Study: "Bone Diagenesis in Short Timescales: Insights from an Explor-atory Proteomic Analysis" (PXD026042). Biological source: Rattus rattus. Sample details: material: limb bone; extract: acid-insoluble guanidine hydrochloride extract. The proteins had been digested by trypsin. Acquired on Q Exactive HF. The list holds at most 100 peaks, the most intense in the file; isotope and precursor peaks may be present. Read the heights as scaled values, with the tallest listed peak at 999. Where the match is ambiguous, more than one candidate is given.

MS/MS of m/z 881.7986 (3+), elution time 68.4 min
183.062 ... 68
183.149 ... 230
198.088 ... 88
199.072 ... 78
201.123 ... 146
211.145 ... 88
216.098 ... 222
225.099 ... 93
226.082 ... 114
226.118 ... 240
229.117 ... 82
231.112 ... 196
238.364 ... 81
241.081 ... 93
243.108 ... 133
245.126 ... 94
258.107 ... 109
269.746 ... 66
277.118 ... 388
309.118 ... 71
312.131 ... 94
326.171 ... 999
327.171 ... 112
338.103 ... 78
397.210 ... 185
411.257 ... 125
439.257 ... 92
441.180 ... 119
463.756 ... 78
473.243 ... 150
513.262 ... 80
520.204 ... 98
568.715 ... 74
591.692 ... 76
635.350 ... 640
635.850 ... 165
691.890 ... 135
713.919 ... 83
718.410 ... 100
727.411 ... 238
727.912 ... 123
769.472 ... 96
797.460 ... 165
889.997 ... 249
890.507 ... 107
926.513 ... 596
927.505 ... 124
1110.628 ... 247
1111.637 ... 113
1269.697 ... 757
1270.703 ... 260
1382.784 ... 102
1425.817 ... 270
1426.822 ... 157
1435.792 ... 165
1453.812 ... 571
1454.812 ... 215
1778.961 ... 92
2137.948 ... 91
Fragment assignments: 216.098 b_2, 797.460 b_7, 1269.697 b_11, 635.350 b_11++, 1382.784 b_12, 691.890 b_12++, 1453.812 b_13, 727.411 b_13++, 1778.961 b_16, 889.997 b_16++, 277.118 y_2-H2O, 520.204 y_4-NH3, 198.088 b_2-H2O, 199.072 b_2-NH3, 1435.792 b_13-H2O, 718.410 b_13-H2O++, 769.472 a_7, 1425.817 a_13, 183.149 LP-CO internal, 201.123 LD-CO internal, 211.145 LP internal, 229.117 LD internal, 243.108 NQ internal, 245.126 PF internal, 258.107 QE internal, 326.171 PLD internal, 397.210 DIAP internal, 439.257 PLDI internal, 327.171 PLD internal M+1, 635.850 b_11++ M+1, 727.912 b_13++ M+1, 1270.703 b_11 M+1, 1426.822 a_13 M+1, 1454.812 b_13 M+1
Assignment: TNKPSRLPFLDIAPLDIGGTNQEF (90%)
Mods: none
Molecular formula: C119H187N31O37
Calculated monoisotopic mass: 2642.3704 Da
Precursor error: +1.3 ppm
Intensity explained: 70%
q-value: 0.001
Protein match: Collagen alpha-2(I) chain (Col1a2, P02466)
Measured neutral mass: 2642.374 Da
Specificity: one end was not made by the enzyme
Order not shown by the fragments: T1-N2, K3-L7, P8-D11, P14-D16, I17-F24